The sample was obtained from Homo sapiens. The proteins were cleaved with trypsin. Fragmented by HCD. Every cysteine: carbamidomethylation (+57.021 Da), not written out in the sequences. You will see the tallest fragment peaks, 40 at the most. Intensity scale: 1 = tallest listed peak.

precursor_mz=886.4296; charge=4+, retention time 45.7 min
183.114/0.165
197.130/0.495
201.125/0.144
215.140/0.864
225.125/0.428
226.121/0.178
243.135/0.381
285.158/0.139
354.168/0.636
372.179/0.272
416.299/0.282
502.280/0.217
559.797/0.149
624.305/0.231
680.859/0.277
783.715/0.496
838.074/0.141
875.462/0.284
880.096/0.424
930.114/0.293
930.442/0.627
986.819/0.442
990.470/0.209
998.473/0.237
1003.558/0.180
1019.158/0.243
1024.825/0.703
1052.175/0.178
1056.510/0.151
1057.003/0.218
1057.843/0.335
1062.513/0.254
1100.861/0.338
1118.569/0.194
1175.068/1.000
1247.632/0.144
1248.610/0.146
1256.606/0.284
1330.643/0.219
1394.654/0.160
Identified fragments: a2 at 215.140; b2-H2O at 225.125; int. PQ at 226.121; b2 at 243.135; int. NGI at 285.158; b3-H2O at 354.168; b3 at 372.179; y3 at 416.299; y8^2 at 502.280; y9^2 at 559.797; y11^2 at 680.859; y19^3 at 783.715; y20^3 at 838.074; y7 at 875.462; y22^3 at 930.114; y22^3 iso1 at 930.442; y24^3 at 986.819; y16^2 at 998.473; y8 at 1003.558; y25^3 at 1024.825; y26^3 at 1057.843; y17^2 at 1062.513; y27^3 at 1100.861; y9 at 1118.569; y19^2 at 1175.068; y10 at 1247.632; y20^2 at 1256.606; y22^2 at 1394.654
Top hit: ELEVNGIEFYPQKEFDEDLEDKTENDKIR
Confidence in the match: 99%
Other candidates: -
PTMs: none | Monoisotopic mass: 3541.6737 Da | Precursor error: +4.4 ppm | Explained intensity: 78% | Cleavages seen: 15 of 28 | Source protein: Neuronal-specific septin-3 (SEPTIN3, Q9UH03) | Protein positions: 227-255 | Stretches of unproven order: E1-L2, G6-I7, E8-F9, P11-Q12, E14-D18, T23-D26, K27-R29